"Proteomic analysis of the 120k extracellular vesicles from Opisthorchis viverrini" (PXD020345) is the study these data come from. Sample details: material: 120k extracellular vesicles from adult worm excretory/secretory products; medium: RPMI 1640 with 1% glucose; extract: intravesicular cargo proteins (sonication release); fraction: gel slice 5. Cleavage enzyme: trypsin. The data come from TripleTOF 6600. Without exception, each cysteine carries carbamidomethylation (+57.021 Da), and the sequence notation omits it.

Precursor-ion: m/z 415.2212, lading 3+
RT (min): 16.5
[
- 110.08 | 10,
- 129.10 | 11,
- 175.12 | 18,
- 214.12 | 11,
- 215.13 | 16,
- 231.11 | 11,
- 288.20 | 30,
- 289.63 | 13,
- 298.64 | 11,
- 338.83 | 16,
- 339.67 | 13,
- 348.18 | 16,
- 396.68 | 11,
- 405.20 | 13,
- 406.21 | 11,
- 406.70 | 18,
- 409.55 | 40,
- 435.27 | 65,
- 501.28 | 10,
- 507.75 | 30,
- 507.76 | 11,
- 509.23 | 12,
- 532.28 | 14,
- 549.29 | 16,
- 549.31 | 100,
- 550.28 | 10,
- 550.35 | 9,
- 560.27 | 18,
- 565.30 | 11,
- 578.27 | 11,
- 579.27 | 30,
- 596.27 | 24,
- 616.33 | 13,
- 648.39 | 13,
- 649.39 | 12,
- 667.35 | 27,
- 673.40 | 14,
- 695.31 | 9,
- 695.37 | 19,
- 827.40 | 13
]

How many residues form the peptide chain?
10 residues long.

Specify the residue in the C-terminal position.
The residue is arginine (R).

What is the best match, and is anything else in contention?
KHNESVNFLR (98%)

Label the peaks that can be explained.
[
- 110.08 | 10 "?",
- 129.10 | 11 "?",
- 175.12 | 18 "y1",
- 214.12 | 11 "VN internal",
- 215.13 | 16 "?",
- 231.11 | 11 "?",
- 288.20 | 30 "y2",
- 289.63 | 13 "b5-H2O²⁺",
- 298.64 | 11 "b5²⁺",
- 338.83 | 16 "?",
- 339.67 | 13 "b6-NH3²⁺",
- 348.18 | 16 "b6²⁺",
- 396.68 | 11 "b7-NH3²⁺",
- 405.20 | 13 "b7²⁺",
- 406.21 | 11 "?",
- 406.70 | 18 "?",
- 409.55 | 40 "precursor-NH3³⁺",
- 435.27 | 65 "y3",
- 501.28 | 10 "?",
- 507.75 | 30 "?",
- 507.76 | 11 "?",
- 509.23 | 12 "?",
- 532.28 | 14 "y4-NH3",
- 549.29 | 16 "y9-H2O²⁺",
- 549.31 | 100 "y4",
- 550.28 | 10 "?",
- 550.35 | 9 "?",
- 560.27 | 18 "?",
- 565.30 | 11 "?",
- 578.27 | 11 "b5-H2O",
- 579.27 | 30 "b5-NH3",
- 596.27 | 24 "b5",
- 616.33 | 13 "?",
- 648.39 | 13 "y5",
- 649.39 | 12 "y5 13C",
- 667.35 | 27 "a6",
- 673.40 | 14 "?",
- 695.31 | 9 "?",
- 695.37 | 19 "b6",
- 827.40 | 13 "?"
]